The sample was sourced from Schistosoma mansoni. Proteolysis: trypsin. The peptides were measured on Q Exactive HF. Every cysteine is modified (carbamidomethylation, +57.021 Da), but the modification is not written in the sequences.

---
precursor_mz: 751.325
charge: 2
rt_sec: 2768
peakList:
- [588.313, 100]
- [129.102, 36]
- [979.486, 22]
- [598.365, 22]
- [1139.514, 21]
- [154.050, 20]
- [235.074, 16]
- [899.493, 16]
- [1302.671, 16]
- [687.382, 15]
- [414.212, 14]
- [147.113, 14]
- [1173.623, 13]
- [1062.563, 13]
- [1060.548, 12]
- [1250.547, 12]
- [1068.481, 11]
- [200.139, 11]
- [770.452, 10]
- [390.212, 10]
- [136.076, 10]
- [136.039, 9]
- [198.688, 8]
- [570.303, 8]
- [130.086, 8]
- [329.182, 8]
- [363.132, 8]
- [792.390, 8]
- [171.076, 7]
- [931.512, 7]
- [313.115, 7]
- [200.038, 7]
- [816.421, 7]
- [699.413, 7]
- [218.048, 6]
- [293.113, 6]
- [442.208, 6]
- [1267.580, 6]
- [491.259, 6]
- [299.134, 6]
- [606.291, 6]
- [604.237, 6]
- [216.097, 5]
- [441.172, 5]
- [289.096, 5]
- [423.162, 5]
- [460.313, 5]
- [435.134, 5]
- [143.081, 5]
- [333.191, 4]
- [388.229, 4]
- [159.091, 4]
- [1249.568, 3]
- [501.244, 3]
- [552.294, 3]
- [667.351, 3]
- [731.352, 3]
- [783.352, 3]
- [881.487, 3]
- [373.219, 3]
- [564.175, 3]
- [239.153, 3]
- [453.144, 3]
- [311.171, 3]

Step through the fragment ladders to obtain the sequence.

Charge 2+ and m/z 751.325 put the neutral mass of the precursor at 1500.635 Da.

The y ions, taken from the C-terminus, build up from water plus a proton (19.018):
y1 147.113: +128.095 = K
y2 333.191: +186.078 = W
y3 390.212: +57.021 = G
y4 491.259: +101.047 = T
y5 588.313: +97.054 = P
y6 687.382: +99.069 = V
y7 816.421: +129.039 = E
y8 979.486: +163.065 = Y
y9 1139.514: +160.028 = C(+57.02)
y10 1267.580: +128.066 = Q
Subtracting the last y ion from MH+: 234.06 = a gap (could be M(+15.99) + S, in either order)

The b series is read from the N-terminus and starts from a proton (1.007):
b2 235.074: +234.067 = a gap (could be M(+15.99) + S, in either order)
b3 363.132: +128.058 = Q

Combined: (234.067 Da)QCYEVPTGWK. These steps give only the mass of each gap.

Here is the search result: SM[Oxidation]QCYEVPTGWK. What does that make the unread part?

Gap 234.067 -> SM[Oxidation] (234.067)
Total: 1500.638 Da calculated, 1500.635 Da from the precursor.

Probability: 0.99
Labelled peaks: 129.102 -> y1-H2O+, 130.086 -> y1-NH3+, 136.076 -> immonium Y, 147.113 -> y1+, 159.091 -> immonium W, 171.076 -> b2-CH4SO+, 235.074 -> b2+, 289.096 -> int. QC, 293.113 -> int. YE, 299.134 -> b3-CH4SO+, 333.191 -> y2+, 363.132 -> b3+, 390.212 -> y3+, 435.134 -> int. CYE-H2O, 442.208 -> int. PTGW, 453.144 -> int. CYE, 491.259 -> y4+, 570.303 -> y5-H2O+, 588.313 -> y5+, 687.382 -> y6+, 816.421 -> y7+, 979.486 -> y8+, 1139.514 -> y9+, 1249.568 -> y10-H2O+, 1250.547 -> y10-NH3+, 1267.580 -> y10+
Likely interfering peptide: AKELEDVQESLLK (2+), giving 200.139 -> b2+, 329.182 -> b3+, 460.313 -> y4+, 931.512 -> y8+, 1060.548 -> y9+, 1302.671 -> y11+